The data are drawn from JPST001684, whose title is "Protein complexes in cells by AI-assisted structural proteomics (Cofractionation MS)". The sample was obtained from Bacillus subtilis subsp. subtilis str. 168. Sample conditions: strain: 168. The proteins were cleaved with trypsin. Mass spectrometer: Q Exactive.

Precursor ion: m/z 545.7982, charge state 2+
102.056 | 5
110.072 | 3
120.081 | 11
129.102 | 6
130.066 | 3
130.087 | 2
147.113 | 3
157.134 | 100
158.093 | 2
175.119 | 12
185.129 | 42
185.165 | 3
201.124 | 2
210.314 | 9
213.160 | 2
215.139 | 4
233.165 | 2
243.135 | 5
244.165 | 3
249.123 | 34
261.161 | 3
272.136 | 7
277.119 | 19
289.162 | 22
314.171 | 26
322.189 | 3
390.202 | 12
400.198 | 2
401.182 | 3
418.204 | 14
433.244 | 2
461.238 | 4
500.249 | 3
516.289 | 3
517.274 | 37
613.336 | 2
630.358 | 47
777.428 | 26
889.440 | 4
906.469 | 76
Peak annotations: no assignments
Rank 1: no peptide assigned
Precursor neutral mass: 1089.582 Da